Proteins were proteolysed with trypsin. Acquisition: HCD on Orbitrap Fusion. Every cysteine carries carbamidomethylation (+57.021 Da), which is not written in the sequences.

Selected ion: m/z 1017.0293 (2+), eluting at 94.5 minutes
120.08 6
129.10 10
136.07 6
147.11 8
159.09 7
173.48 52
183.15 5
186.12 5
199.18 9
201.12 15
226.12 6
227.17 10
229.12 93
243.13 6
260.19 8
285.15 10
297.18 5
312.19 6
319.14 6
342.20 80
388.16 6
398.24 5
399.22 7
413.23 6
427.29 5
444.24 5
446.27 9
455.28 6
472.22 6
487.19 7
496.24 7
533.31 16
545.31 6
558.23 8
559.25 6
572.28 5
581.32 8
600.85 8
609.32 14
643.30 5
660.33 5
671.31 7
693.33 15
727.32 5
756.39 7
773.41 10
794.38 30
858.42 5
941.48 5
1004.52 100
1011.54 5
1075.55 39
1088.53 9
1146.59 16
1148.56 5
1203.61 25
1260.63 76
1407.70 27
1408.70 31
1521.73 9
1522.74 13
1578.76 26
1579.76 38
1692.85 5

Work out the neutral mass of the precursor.
The calculation (m/z − 1.00728) × 2 returns 2032.044 Da.

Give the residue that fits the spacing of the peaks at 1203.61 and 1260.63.
For a gap of 57.02, the match is glycine (G), with residue mass 57.02.

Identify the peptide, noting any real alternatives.
VELLGNFGGAAPITCSWLK - very strong

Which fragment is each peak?
y8	1004.52
b2	229.12
b3	342.20
y12	1260.63
y9	1075.55
y15 13C	1579.76
y13 13C	1408.70
y6	794.38
y13	1407.70
y15	1578.76
y11	1203.61
y10	1146.59
y4	533.31
a2	201.12
y5	693.33
b6-NH3	609.32
y14 13C	1522.74
int(LGN)	285.15
int(LL)	227.17
y1-H2O	129.10
b7	773.41
int(LL-CO)	199.18
y3	446.27
y14	1521.73
y1	147.11
y2	260.19
b7-NH3	756.39
imm(W)	159.09
int(PITC)	472.22
int(EL)	243.13
imm(F)	120.08
int(GNF)	319.14
int(ELLG)	413.23
int(PIT)	312.19
b4	455.28
int(PITCS)	559.25
int(LLGN)	398.24
a4	427.29

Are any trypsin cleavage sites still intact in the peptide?
Count: 0.

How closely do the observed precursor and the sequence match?
Taking 1017.0299 as the calculated m/z, the error equals -0.6 ppm.

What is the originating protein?
Myosin light chain kinase, smooth muscle (H4Q32_011874, A0ABQ8MKI5), residues 376 to 394 (not unique: other genes encoding it, 1).